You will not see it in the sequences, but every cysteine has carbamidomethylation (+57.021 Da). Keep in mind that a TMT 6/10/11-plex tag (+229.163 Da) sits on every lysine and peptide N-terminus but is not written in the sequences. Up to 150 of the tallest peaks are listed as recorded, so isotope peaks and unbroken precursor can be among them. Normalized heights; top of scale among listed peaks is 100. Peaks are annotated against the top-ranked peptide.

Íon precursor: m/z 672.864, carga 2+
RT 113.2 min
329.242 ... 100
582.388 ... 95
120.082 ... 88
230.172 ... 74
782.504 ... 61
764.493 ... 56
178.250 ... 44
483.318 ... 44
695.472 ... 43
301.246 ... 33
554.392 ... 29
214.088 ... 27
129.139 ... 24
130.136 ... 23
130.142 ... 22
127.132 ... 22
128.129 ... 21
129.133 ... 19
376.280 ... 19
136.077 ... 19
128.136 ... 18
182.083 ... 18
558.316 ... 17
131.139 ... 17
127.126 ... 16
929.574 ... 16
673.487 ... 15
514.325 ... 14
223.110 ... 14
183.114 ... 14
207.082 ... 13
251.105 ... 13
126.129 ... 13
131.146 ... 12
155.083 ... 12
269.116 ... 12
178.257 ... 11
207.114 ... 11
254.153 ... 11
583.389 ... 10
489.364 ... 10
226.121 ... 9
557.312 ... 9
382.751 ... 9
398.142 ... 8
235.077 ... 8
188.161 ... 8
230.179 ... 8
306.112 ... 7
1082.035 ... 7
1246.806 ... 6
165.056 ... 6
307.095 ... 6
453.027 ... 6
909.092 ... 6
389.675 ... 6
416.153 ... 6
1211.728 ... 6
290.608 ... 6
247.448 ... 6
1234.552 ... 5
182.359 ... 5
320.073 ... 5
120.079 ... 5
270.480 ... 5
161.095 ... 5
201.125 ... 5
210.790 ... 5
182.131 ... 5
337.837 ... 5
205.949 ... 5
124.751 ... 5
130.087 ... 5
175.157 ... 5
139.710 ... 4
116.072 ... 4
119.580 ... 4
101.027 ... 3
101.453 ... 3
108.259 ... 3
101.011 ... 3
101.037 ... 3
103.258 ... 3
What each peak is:
120.082 imm(F)
126.129 tag reporter
127.126 tag reporter
127.132 tag reporter
128.129 tag reporter
128.136 tag reporter
129.133 tag reporter
129.139 tag reporter
130.136 tag reporter
130.142 tag reporter
131.139 tag reporter
131.146 tag reporter
136.077 imm(Y)
155.083 int PG
182.083 y1
183.114 int LS-H2O
201.125 int LS
207.082 int M[Oxidation]S-CO
230.172 whole tag
235.077 int M[Oxidation]S
251.105 y2-H2O
254.153 int PGV
269.116 y2
301.246 a1
329.242 b1
398.142 y3-H2O
416.153 y3
483.318 b3
554.392 a4
582.388 b4
583.389 b4 M+1
695.472 b5
764.493 b6-H2O
782.504 b6
929.574 b7
Likeliest peptide: VPGVLSFM[Oxidation]SY
Match confidence: very high, 99%
Other possibilities: nothing close
Modifications: oxidation on M8; Intensity explained: 72%; Bonds covered: 8 of 9; From protein: Cytochrome bd ubiquinol oxidase subunit I (Dhaf_1310, B8G248); Protein's organism: Desulfitobacterium hafniense; Measured neutral mass: 1343.713 Da; Residues the ladder does not order: P2-G3

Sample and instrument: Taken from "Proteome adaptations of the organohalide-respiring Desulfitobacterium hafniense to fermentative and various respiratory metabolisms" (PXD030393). Taxon: Desulfitobacterium hafniense DCB-2. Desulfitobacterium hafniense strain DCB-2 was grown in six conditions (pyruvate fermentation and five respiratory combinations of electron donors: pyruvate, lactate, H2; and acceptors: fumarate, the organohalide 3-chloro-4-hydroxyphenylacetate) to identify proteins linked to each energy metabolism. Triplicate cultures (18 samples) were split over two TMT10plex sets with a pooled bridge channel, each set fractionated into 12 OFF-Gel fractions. Recorded for this sample: strain: DCB-2; material: cells; extract: OFF-Gel peptide fraction; fraction: 07. Peptides were generated by digestion with trypsin. The instrument was Orbitrap Fusion Lumos, and the fragmentation method was HCD.